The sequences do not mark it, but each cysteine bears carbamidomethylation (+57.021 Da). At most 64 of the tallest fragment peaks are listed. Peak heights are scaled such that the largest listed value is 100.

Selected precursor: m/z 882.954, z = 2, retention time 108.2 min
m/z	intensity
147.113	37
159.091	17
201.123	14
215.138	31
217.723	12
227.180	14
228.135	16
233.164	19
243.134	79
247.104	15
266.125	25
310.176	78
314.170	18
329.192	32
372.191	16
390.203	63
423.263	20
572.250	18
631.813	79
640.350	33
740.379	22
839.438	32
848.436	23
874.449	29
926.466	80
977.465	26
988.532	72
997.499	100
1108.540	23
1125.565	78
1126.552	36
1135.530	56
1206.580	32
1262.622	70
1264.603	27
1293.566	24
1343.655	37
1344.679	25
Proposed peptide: ELFIHQASVMGEIYK
Probability correct: 55%
Competing matches: ELFIHQAAVM[+15.9949]GEIYK [40%]
Another sequence also explains some of the peaks.
Neutral mass: 1763.893 Da
Fragment matches for the leading candidate: y(1) = 147.113, a(2) = 215.138, b(2) = 243.134, int(HQ) = 266.125, y(2) = 310.176, b(3)-18 = 372.191, b(3) = 390.203, y(3) = 423.263, y(11)^2 = 631.813, b(5) = 640.350, y(6) = 740.379, b(7) = 839.438, precursor-17^2 = 874.449, b(8) = 926.466, y(9) = 997.499, y(10)-17 = 1108.540, y(10) = 1125.565, y(11) = 1262.622

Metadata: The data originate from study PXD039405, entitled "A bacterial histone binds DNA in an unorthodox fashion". Conditions of this sample: organism: Bdellovibrio bacteriovorus; material: cells; extract: whole cell extract; method: Q Exactive, HCD, 120 min gradient. Proteins were cut into peptides with trypsin. MS/MS fragmentation: HCD.